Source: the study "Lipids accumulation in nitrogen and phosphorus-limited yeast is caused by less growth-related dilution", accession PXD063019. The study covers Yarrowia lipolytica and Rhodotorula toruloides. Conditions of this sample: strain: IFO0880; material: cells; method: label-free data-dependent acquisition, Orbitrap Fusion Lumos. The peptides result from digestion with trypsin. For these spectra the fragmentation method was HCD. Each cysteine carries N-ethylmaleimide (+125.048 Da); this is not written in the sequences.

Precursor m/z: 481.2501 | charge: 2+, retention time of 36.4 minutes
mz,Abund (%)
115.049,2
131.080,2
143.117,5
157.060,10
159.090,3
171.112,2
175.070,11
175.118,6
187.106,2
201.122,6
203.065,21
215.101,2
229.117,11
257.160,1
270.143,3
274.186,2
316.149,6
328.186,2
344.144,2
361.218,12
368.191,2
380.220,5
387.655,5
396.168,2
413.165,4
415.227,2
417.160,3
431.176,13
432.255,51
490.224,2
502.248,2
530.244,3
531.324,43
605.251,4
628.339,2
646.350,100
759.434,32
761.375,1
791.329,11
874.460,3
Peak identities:
- y1 +R, 175.118
- y2 +V, 274.186
- y3 +S, 361.218
- y4 +A, 432.255
- y5 +V, 531.324
- y6 +D, 646.350
- y7 +I, 759.434
- y7++, 380.220
- y8 +D, 874.460
- b2 +SD, 203.065
- b3 +I, 316.149
- b4 +D, 431.176
- b5 +V, 530.244
- y2-NH3, 257.160
- y4-NH3, 415.227
- y6-H2O, 628.339
- b4-H2O, 413.165
- a2, 175.070
- a5, 502.248
- internal VA-CO, 143.117
- internal VA, 171.112
- internal SV, 187.106
- internal DI-CO, 201.122
- internal DV, 215.101
- internal DI, 229.117
- internal IDV, 328.186
- internal DID, 344.144
Proposed peptide: SDIDVASVR
Certainty: 0.99
Other possibilities: n/a
Mods: none
Mass error: -2.1 ppm
Bond coverage: 8 of 8
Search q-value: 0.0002
Measured neutral mass: 960.486 Da
Order not fixed by the main ion series: none